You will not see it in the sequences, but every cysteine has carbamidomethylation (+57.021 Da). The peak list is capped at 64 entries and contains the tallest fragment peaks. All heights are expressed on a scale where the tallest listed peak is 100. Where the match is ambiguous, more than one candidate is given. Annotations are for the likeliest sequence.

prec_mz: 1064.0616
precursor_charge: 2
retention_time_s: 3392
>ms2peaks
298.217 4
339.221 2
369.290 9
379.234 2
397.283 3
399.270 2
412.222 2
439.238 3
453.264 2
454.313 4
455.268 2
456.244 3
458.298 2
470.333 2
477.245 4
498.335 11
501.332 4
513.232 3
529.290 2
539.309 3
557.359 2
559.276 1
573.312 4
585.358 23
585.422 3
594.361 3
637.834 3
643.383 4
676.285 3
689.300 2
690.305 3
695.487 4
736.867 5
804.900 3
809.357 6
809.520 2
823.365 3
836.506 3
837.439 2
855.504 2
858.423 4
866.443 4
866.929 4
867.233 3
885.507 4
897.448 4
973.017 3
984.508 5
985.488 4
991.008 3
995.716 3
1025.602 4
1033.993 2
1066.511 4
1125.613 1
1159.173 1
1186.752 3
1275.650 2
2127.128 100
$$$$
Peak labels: 585.358 -> y5, 837.439 -> y7 +DH, 984.508 -> y8 +F, 298.217 -> b3 +LAL, 397.283 -> b4 +V, 498.335 -> b5 +T, 991.008 -> b19++, 594.361 -> b7-H2O, 1125.613 -> b12-H2O, 470.333 -> a5, 2127.128 -> p
Sequence: LALVTGGEITSTFDHPELVK (90%)
Mods: none
Elemental formula: C96H155N23O31
Theoretical neutral mass: 2126.1259 Da
Backbone bonds with an ion: 7 of 19
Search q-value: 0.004
Observed mass: 2126.109 Da
Order not shown by the fragments: L1-L3, G6-T12, D14-H15, P16-V19

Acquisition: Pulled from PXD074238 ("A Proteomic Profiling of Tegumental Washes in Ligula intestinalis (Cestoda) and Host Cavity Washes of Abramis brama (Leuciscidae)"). Sample details: extract: PBS wash with protease inhibitors. Digestion of the proteins employed trypsin. Acquisition was done on timsTOF Pro.